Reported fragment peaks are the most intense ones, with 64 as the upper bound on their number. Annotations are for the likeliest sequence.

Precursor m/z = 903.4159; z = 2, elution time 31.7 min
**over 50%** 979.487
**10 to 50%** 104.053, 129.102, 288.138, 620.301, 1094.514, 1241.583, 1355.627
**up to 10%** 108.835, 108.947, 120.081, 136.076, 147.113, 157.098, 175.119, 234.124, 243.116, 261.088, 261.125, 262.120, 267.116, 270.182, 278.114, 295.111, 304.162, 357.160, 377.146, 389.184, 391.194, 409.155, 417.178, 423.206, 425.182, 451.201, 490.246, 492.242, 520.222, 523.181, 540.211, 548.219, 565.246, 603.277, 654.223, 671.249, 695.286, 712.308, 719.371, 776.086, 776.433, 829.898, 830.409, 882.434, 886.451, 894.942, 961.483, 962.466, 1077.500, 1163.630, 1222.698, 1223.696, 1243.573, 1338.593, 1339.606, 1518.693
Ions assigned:
| m/z | ion |
|---|---|
| 104.053 | imm. M |
| 120.081 | imm. F |
| 129.102 | a(2)+ |
| 136.076 | imm. Y |
| 157.098 | b(2)+ |
| 175.119 | y(1)+ |
| 234.124 | internal-NF-CO |
| 261.125 | internal-PY |
| 262.120 | internal-NF |
| 267.116 | internal-MY-CO |
| 278.114 | internal-YN |
| 288.138 | b(3)+ |
| 295.111 | internal-MY |
| 304.162 | y(2)+ |
| 377.146 | internal-NFD |
| 391.194 | y(3)+ |
| 409.155 | internal-MYN |
| 423.206 | a(4)+ |
| 425.182 | internal-YNF |
| 451.201 | b(4)+ |
| 490.246 | y(8)++ |
| 492.242 | y(4)+ |
| 540.211 | internal-YNFD |
| 548.219 | b(5)-NH3+ |
| 565.246 | b(5)+ |
| 603.277 | y(5)-NH3+ |
| 620.301 | y(5)+ |
| 695.286 | b(6)-NH3+ |
| 712.308 | b(6)+ |
| 719.371 | y(6)+ |
| 882.434 | y(7)+ |
| 961.483 | y(8)-H2O+ |
| 962.466 | y(8)-NH3+ |
| 979.487 | y(8)+ |
| 1094.514 | y(9)+ |
| 1241.583 | y(10)+ |
| 1338.593 | y(11)-NH3+ |
| 1339.606 | y(11)-NH3+ isotope |
| 1355.627 | y(11)+ |
| 1518.693 | y(12)+ |
Hits:
1. GVMYNFDPYVQTSER, 0.99
PTMs: none; Molecular formula: C80H116N20O26S; Intensity explained: 85%; Backbone bonds with an ion: 13 of 14; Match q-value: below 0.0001; Protein: tRNA carboxymethyluridine synthase (hat, Q6LWX7); Protein positions: 129-143; Species: Methanococcus maripaludis; Residues whose order the peaks leave open: G1-V2

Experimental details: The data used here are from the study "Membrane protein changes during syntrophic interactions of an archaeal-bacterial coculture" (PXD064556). Species listed for the study: Nitratidesulfovibrio vulgaris str. Hildenborough and Methanococcus maripaludis S2. Recorded for this sample: treatment: monoculture; material: whole cells; medium: CCMA medium, anaerobic, 37 °C; time: stationary phase. Enzyme used for proteolysis: trypsin. Run on Orbitrap Exploris 480, fragmented with HCD.